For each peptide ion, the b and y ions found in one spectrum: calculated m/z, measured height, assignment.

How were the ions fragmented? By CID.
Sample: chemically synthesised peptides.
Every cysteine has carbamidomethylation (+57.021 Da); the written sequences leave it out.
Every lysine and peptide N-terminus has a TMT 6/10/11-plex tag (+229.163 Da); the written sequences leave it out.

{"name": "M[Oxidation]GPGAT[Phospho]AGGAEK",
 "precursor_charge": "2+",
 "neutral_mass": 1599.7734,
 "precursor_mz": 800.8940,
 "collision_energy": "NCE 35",
 "peak_mz": [376.276,377.206,434.227,505.318,576.355,588.301,633.377,659.338,690.398,761.435,840.352,911.390,942.450,968.411,1025.432,1070.508,1096.470,1167.561,1224.582,1225.512],
 "h": [8,7,4,3,3,1,5,5,15,100,1,1,2,2,1,3,2,4,5,6],
 "ion": ["y1","b1","b2","y2","y3","b4","y4","b5","y5","y6","b6","b7","y7","b8","b9","y9","b10","y10","y11","b11"]}

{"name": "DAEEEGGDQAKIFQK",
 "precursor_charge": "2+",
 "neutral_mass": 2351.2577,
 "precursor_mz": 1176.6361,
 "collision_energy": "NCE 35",
 "peak_mz": [376.276,416.234,504.334,545.277,651.403,660.924,674.319,764.487,775.459,794.896,803.362,839.980,851.438,860.383,904.501,917.405,924.973,989.002,1004.541,1032.432,1121.745,1192.782,1231.528,1320.840,1435.867,1549.910,1588.786,1678.953,1701.870,1807.995,1848.938,1976.997],
 "h": [11,6,11,10,35,41,17,20,37,9,29,8,4,2,18,17,6,37,99,100,22,6,17,71,1,29,20,14,18,12,2,13],
 "ion": ["y1","b2","y2","b3","y3","y7^2","b4","y4","y10^2","b11^2","b5","y11^2","b12^2","b6","y12^2","b7","b13^2","b14^2","y14^2","b8","y5","y6","b10","y7","y8","y10","b11","y11","b12","y12","b13","b14"]}

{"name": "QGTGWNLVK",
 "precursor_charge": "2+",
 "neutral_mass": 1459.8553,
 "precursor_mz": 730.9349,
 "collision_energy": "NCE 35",
 "peak_mz": [358.229,376.276,415.250,473.290,475.344,516.298,573.319,588.428,702.471,759.399,873.442,888.550,945.572,986.526,1046.620,1085.594,1103.641],
 "h": [42,100,17,2,47,25,22,30,65,26,53,21,45,64,16,82,79],
 "ion": ["b1","y1","b2","y6^2","y2","b3","b4","y3","y4","b5","b6","y5","y6","b7","y7","b8","y8"]}

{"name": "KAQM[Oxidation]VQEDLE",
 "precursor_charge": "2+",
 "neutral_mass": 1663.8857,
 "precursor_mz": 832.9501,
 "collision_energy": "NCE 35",
 "peak_mz": [516.817,580.847,587.428,645.368,702.881,759.424,786.524,933.559,1032.628],
 "h": [4,11,7,21,100,68,4,4,4],
 "ion": ["b5^2","b6^2","b1","b7^2","b8^2","b9^2","b3","b4","b5"]}

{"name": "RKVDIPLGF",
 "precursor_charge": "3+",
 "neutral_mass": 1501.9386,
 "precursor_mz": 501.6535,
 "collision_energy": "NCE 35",
 "peak_mz": [166.086,223.108,421.802,433.245,479.316,535.858,546.329,584.384,640.926,661.356,669.437],
 "h": [6,8,2,9,100,13,17,8,53,4,46],
 "ion": ["y1","y2","b3^2","y4","b4^2","b5^2","y5","b6^2","b7^2","y6","b8^2"]}

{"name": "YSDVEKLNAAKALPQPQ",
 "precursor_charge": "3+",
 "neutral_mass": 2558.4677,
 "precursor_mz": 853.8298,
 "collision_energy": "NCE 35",
 "peak_mz": [244.129,393.234,469.241,582.325,590.834,595.292,633.872,647.376,694.361,704.398,739.916,775.435,823.404,869.043,954.064,983.099,989.582,1010.620,1046.125,1081.657,1084.128,1094.651,1152.694,1158.680,1266.737,1293.745],
 "h": [8,2,11,3,3,17,2,8,2,14,11,6,6,3,20,17,69,3,100,9,3,3,3,98,2,2],
 "ion": ["y2","b1","y4","y5","b6^2","b3","y10^2","b7^2","b4","b8^2","b9^2","b10^2","b5","y12^2","b11^2","y14^2","b12^2","y7","b13^2","y8","y16^2","b14^2","y9","b15^2","y10","b7"]}

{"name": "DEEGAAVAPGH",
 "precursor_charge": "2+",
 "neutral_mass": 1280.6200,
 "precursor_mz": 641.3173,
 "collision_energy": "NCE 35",
 "peak_mz": [213.098,310.151,345.197,381.188,474.240,480.257,551.294,603.282,660.304,679.352,731.341,802.378,901.446,972.484,1126.558],
 "h": [5,57,2,16,2,2,1,3,1,1,6,18,45,100,10],
 "ion": ["y2","y3","b1","y4","b2","y5","y6","b3","b4","y8","b5","b6","b7","b8","b10"]}

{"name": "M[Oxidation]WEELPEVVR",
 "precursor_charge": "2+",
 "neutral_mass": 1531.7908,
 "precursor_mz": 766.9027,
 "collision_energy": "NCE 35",
 "peak_mz": [373.256,377.206,421.243,563.285,599.351,692.328,712.435,821.370,841.478,934.454,970.520,1031.507,1156.600,1160.550,1259.618,1358.686],
 "h": [38,19,2,9,45,34,100,53,53,62,28,3,79,45,12,22],
 "ion": ["y3","b1","y7^2","b2","y5","b3","y6","b4","y7","b5","y8","b6","y9","b7","b8","b9"]}

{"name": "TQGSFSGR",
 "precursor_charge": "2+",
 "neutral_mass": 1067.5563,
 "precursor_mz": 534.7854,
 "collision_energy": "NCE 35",
 "peak_mz": [175.119,232.140,233.624,277.140,305.651,319.172,331.218,369.680,459.276,466.241,516.298,553.273,603.330,610.294,738.353,750.398,837.430,894.452],
 "h": [36,5,4,2,3,10,35,5,31,12,100,14,51,49,54,78,59,68],
 "ion": ["y1","y2","y4^2","y5^2","y6^2","y3","b1","y7^2","b2","y4","b3","y5","b4","y6","y7","b5","b6","b7"]}

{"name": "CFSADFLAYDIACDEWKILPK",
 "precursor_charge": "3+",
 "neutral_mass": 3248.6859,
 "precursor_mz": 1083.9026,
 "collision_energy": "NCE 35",
 "peak_mz": [376.276,390.201,473.328,528.881,537.269,586.413,621.921,624.301,686.442,695.338,699.497,743.955,810.365,823.971,859.489,916.031,957.434,973.545,1055.076,1056.755,1070.518,1090.595,1141.555,1147.137,1220.671,1242.834,1276.106,1278.185,1304.618,1332.648,1371.876,1389.190,1419.645,1430.753,1437.716,1532.729,1717.971,1878.824,1946.082],
 "h": [61,5,77,9,11,20,23,9,45,16,18,7,73,25,14,70,36,20,45,50,18,5,39,5,50,7,68,25,9,70,7,100,27,16,34,9,7,9,2],
 "ion": ["y1","b1","y2","y5^2","b2","y3","y6^2","b3","y7^2","b4","y4","y8^2","b5","y9^2","y10^2","y11^2","b6","y12^2","y13^2","y5","b7","y14^2","b8","y15^2","y16^2","y6","b17^2","y17^2","b9","b18^2","y7","b19^2","b10","y20^2","b20^2","b11","y10","b14","y12"]}

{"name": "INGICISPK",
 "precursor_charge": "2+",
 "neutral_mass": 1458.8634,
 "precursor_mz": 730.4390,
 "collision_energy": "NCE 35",
 "peak_mz": [343.254,376.276,417.241,457.297,473.328,514.319,559.315,560.361,627.403,673.445,787.433,833.475,900.517,946.559,987.549,1003.581,1084.602,1117.624],
 "h": [24,33,1,21,100,27,5,49,45,18,42,66,44,10,71,25,2,54],
 "ion": ["b1","y1","y5^2","b2","y2","b3","y8^2","y3","b4","y4","b5","y5","b6","y6","b7","y7","b8","y8"]}

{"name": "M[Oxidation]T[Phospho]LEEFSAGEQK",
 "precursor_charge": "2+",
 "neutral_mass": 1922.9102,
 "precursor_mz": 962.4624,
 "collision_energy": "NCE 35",
 "peak_mz": [376.276,377.206,504.334,558.220,627.314,633.377,671.304,683.856,690.398,761.435,800.346,848.468,929.389,995.536,1076.457,1124.578,1234.526,1253.621,1291.548,1366.705,1420.590,1547.719,1548.649],
 "h": [18,9,23,9,1,8,5,2,27,22,25,41,59,44,16,55,3,56,2,100,8,3,7],
 "ion": ["y1","b1","y2","b2","y9^2","y3","b3","y10^2","y4","y5","b4","y6","b5","y7","b6","y8","b8","y9","b9","y10","b10","y11","b11"]}

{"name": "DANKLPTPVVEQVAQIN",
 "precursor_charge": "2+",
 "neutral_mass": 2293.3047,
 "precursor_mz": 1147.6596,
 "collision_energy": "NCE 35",
 "peak_mz": [345.197,530.277,697.924,747.458,811.980,876.009,887.535,925.543,961.062,999.547,1000.619,1025.091,1081.633,1096.600,1097.672,1197.647,1198.720,1294.700,1295.772,1394.841,1407.784,1493.909,1622.952,1751.010,1850.079,1921.116,1950.122],
 "h": [2,1,12,8,19,59,13,61,51,3,38,100,35,2,2,2,20,4,2,10,2,10,6,3,2,2,2],
 "ion": ["b1","b3","b9^2","b10^2","b11^2","b12^2","b4","b13^2","b14^2","y9","b5","b15^2","b16^2","y10","b6","y11","b7","y12","b8","b9","y13","b10","b11","b12","b13","b14","y16"]}

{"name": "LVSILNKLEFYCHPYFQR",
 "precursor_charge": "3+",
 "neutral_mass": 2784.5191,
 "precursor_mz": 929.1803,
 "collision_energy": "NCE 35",
 "peak_mz": [343.254,442.323,450.246,504.229,529.355,585.761,613.915,642.439,659.295,670.458,710.362,723.817,734.979,755.523,780.359,808.513,847.421,869.566,890.045,958.988,970.060,1007.452,1016.009,1038.589,1072.551,1087.116,1129.093,1168.647,1170.515,1172.609,1222.143,1226.824,1242.182,1306.211,1317.583,1339.908,1446.626,1468.950,1559.710,1616.019],
 "h": [27,25,10,4,17,4,48,15,8,56,98,6,79,25,4,60,50,15,31,15,63,40,17,69,38,6,21,17,35,90,100,6,21,35,83,4,25,8,15,6],
 "ion": ["b1","b2","y3","y7^2","b3","y8^2","b7^2","b4","y9^2","b8^2","y5","y10^2","b9^2","b5","y11^2","b10^2","y6","b6","b11^2","y12^2","b12^2","y7","y13^2","b13^2","y14^2","b14^2","y15^2","b15^2","y8","y16^2","y17^2","b7","b16^2","b17^2","y9","b8","y10","b9","y11","b10"]}